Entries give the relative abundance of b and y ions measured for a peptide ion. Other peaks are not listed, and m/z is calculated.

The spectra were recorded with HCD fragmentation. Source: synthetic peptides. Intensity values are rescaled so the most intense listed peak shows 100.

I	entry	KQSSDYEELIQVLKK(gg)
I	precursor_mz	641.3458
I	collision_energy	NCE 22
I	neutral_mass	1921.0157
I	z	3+
        No.         m/z rel_int [%]  annotation
===============================================
          1     257.161           2          b2
          2     261.156          24          y1
          3     301.205           1        y4++
          4     344.193           1          b3
          5     365.235          17        y5++
          6     389.251          25          y2
          7     419.682           4        b7++
          8     421.777          23        y6++
          9     478.319           8        y7++
         10     484.204          26        b8++
         11     502.335          52          y3
         12     540.746          57        b9++
         13     542.840           3        y8++
         14     546.252           3          b5
         15     597.288          44       b10++
         16     601.403          60          y4
         17     607.361           1        y9++
         18     661.317          34       b11++
         19     709.315           5          b6
         20     710.851          35       b12++
         21     729.462         100          y5
         22     767.393          10       b13++
         23     831.441           8       b14++
         24     833.438           4       y13++
         25     838.358          10          b7
         26     842.546          32          y6
         27     897.468           8       y14++
         28     955.630           4          y7
         29     967.400          49          b8
         30    1080.484          64          b9
         31    1084.672           2          y8
         32    1193.568          19         b10
         33    1321.627           4         b11
         34    1420.695           1         b12
         35    1533.780           2         b13

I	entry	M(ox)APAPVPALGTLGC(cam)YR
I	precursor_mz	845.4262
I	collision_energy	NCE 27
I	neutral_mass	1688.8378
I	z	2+
        No.         m/z rel_int [%]  annotation
===============================================
          1     219.080          13          b2
          2     316.133          10          b3
          3     387.170          17          b4
          4     554.284          23       y10++
          5     583.291          20          b6
          6     652.345          18       y12++
          7     687.864           5       y13++
          8     736.390          66       y14++
          9     826.388          12          y7
         10     939.472           4          y8
         11    1010.509           3          y9
         12    1107.562         100         y10
         13    1206.630           4         y11
         14    1303.683          64         y12
         15    1374.720           3         y13
         16    1471.773          18         y14

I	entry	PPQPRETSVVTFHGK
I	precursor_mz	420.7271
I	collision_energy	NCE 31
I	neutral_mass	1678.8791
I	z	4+
        No.         m/z rel_int [%]  annotation
===============================================
          1     147.113          40          y1
          2     171.100           4        y3++
          3     195.113           3          b2
          4     204.134          27          y2
          5     295.158           6        y5++
          6     341.193          54          y3
          7     403.711           8        b7++
          8     447.227         100        b8++
          9     488.262          39          y4
         10     496.762          87        b9++
         11     528.283          20      y14+++
         12     546.296          23       b10++
         13     589.309          72          y5
         14     670.354          25       b12++
         15     679.365          43       y12++
         16     688.378          20          y6
         17     743.394           9       y13++
         18     893.448          17          b8
         19     992.516           5          b9

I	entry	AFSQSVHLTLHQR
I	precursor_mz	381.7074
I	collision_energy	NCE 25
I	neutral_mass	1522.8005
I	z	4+
        No.         m/z rel_int [%]  annotation
===============================================
          1     175.119           6          y1
          2     219.113          14          b2
          3     220.622          11        y3++
          4     277.164           3        y4++
          5     302.175           3       y7+++
          6     303.178          11          y2
          7     327.688           4        y5++
          8     364.209           6       y9+++
          9     384.230           7        y6++
         10     406.895           4      y10+++
         11     435.906          39      y11+++
         12     440.236          19          y3
         13     452.759          54        y7++
         14     484.928           7      y12+++
         15     502.293          14        y8++
         16     545.809         100        y9++
         17     553.320          13          y4
         18     609.839          15       y10++
         19     653.355          32       y11++
         20     654.368          37          y5
         21     767.452          22          y6
         22     904.511           7          y7

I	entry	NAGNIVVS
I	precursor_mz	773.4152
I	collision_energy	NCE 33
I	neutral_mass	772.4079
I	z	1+
        No.         m/z rel_int [%]  annotation
===============================================
          1     186.087          42          b2
          2     243.109          23          b3
          3     357.152         100          b4
          4     470.236          82          b5
          5     569.304          24          b6
          6     668.373           5          b7

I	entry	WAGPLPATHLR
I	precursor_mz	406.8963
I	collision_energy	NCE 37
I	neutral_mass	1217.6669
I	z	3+
        No.         m/z rel_int [%]  annotation
===============================================
          1     175.119          49          y1
          2     213.135           4        y3++
          3     258.124           3          b2
          4     263.658           2        y4++
          5     288.203          13          y2
          6     315.145           3          b3
          7     347.703          17        y6++
          8     425.262          12          y3
          9     526.310          26          y4
         10     597.347          32          y5
         11     694.399         100          y6
         12     807.484           7          y7

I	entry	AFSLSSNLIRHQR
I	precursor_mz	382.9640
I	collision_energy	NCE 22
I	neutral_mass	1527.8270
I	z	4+
        No.         m/z rel_int [%]  annotation
===============================================
          1     175.119           1          y1
          2     219.113           7          b2
          3     306.145           2          b3
          4     355.214          10        y5++
          5     370.876           4       y9+++
          6     408.570           2      y10+++
          7     411.756           8        y6++
          8     437.581           4      y11+++
          9     468.778          10        y7++
         10     486.604           2      y12+++
         11     512.294          14        y8++
         12     555.810         100        y9++
         13     612.352           8       y10++
         14     655.868           7       y11++

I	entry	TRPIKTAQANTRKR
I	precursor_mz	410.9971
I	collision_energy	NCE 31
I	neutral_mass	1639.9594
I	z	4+
        No.         m/z rel_int [%]  annotation
===============================================
          1     175.119          14          y1
          2     258.156          10          b2
          3     298.698           1        b5++
          4     303.214           1          y2
          5     315.518           3       y8+++
          6     337.706           1        y5++
          7     349.221          12        b6++
          8     355.209           3          b3
          9     373.225          17        y6++
         10     384.740           2        b7++
         11     391.899           2      y10+++
         12     437.254          46        y7++
         13     461.944           5      y12+++
         14     468.293          39          b4
         15     472.773          91        y8++
         16     489.623           3      b13+++
         17     523.297         100        y9++
         18     587.344          12       y10++
         19     596.388          36          b5
         20     643.886           2       y11++
         21     745.443           1          y6

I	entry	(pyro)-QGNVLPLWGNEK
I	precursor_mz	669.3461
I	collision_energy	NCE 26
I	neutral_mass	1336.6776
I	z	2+
        No.         m/z rel_int [%]  annotation
===============================================
          1     283.104          12          b3
          2     382.172          61          b4
          3     422.222           6        y7++
          4     447.220           9          y4
          5     478.764           4        y8++
          6     495.256          12          b5
          7     592.309           1          b6
          8     633.299           8          y5
          9     746.383           2          y6
         10     843.436         100          y7
         11     956.520          13          y8

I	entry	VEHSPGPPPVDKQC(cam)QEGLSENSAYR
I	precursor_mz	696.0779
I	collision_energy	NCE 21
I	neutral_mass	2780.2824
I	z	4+
        No.         m/z rel_int [%]  annotation
===============================================
          1     175.119           4          y1
          2     305.651           4        y5++
          3     338.182           6          y2
          4     352.672          48        b7++
          5     370.172           4        y6++
          6     401.198          83        b8++
          7     409.219          10          y3
          8     413.688          23        y7++
          9     449.725          12        b9++
         10     453.209           4          b4
         11     470.230           6        y8++
         12     496.251          17          y4
         13     498.741           4        y9++
         14     499.259          10       b10++
         15     552.931           4      b15+++
         16     595.946          15      b16+++
         17     607.283          46          b6
         18     610.294          42          y5
         19     614.953          29      b17+++
         20     627.291           2       y11++
         21     652.648          23      b18+++
         22     660.974           2      y17+++
         23     681.658          19      b19+++
         24     693.325          19      y18+++
         25     704.336          15          b7
         26     724.672           6      b20+++
         27     725.676          15      y19+++
         28     739.337          25          y6
         29     762.687           6      b21+++
         30     764.864           2       b14++
         31     777.034           2      y21+++
         32     791.697           6      b22+++
         33     826.369          69          y7
         34     828.894           6       b15++
         35     892.897          15       y15++
         36     893.415          25       b16++
         37     921.926          54       b17++
         38     939.453           6          y8
         39     942.431          10       y16++
         40     978.468          40       b18++
         41     990.958         100       y17++
         42     996.474          17          y9
         43    1021.984           6       b19++
         44    1039.484          58       y18++
         45    1086.505           6       b20++
         46    1088.010           2       y19++
         47    1125.517           4         y10

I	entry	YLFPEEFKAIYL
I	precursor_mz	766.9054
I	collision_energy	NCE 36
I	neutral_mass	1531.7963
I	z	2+
        No.         m/z rel_int [%]  annotation
===============================================
          1     132.102           8          y1
          2     277.155         100          b2
          3     295.165          37          y2
          4     424.223           3          b3
          5     555.297          10        y9++
          6     607.381          10          y5
          7     754.450           3          y6
          8     779.361           4          b6
          9     883.492           5          y7
         10    1012.535           6          y8
         11    1109.588           7          y9
         12    1125.562           8          b9
         13    1238.646           2         b10
         14    1256.656           2         y10

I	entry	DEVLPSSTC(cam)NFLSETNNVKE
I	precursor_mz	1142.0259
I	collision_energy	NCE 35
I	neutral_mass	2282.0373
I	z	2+
        No.         m/z rel_int [%]  annotation
===============================================
          1     245.077         100          b2
          2     276.155          18          y2
          3     344.145          62          b3
          4     375.224           3          y3
          5     457.229           3          b4
          6     489.267           3          y4
          7     603.310           4          y5
          8     704.357           7          y6
          9     833.400           4          y7
         10     913.915           7       y16++
         11     920.432          11          y8
         12     970.457           1       y17++
         13    1033.516           5          y9
         14    1180.584           2         y10
         15    1294.627           1         y11